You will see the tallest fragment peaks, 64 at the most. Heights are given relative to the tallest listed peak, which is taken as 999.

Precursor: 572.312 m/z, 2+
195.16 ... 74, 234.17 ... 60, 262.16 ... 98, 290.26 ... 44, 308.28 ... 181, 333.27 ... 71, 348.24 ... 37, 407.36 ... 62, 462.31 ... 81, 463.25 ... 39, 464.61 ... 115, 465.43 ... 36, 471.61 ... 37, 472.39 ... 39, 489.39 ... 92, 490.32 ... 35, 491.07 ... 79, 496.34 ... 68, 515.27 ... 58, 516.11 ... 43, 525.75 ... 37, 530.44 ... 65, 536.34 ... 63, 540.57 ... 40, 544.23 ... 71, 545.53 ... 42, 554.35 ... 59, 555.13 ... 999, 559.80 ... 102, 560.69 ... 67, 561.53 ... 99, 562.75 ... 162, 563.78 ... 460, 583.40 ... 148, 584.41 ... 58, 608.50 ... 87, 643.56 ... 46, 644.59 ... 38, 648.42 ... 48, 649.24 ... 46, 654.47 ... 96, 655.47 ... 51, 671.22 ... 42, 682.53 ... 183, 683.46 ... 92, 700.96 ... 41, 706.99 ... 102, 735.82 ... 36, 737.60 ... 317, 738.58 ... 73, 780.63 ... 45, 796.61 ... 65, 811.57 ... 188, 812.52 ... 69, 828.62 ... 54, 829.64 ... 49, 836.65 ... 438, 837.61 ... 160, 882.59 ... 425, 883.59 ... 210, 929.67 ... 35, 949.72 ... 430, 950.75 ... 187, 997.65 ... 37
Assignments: 234.17 y2, 348.24 y3, 608.50 y5, 737.60 y6, 836.65 y7, 949.72 y8, 195.16 b2, 308.28 b3, 407.36 b4, 536.34 b5, 796.61 b7, 997.65 b9, 290.26 b3-H2O, 882.59 a8, 563.78 precursor-H2O 2+, 738.58 y6 isotope, 837.61 y7 isotope, 950.75 y8 isotope
Proposed peptides: {"GHLVEFINSK": "high, 99%"}
Molecular formula: C52H82N14O15; Calculated monoisotopic mass: 1142.6084 Da; Intensity explained: 43%; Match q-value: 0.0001; Observed mass: 1142.609 Da; Residues whose order the peaks leave open: G1-H2, F6-I7

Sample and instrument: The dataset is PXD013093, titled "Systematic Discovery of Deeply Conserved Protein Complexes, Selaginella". The sample derives from Selaginella moellendorffii. Native extract in Tris/NaCl/NP40 buffer; SEC or triple-column ion exchange (PolyWax, PolyWax, PolyCAT) HPLC fractionation; SP3 or ultrafiltration buffer exchange, reduction/alkylation, trypsin digest, C18 desalting; 75 min data-dependent LC-MS/MS on Orbitrap Fusion/Lumos. Experimental condition: run type: fraction series; material: green tissue; extract: native protein extract, size exclusion chromatography; fraction: SEC fraction 26. The protein sample was treated with trypsin for digestion. Measurements were performed with Orbitrap Fusion Lumos as the instrument. MS2 resolution: low (0.5 m/z tolerance).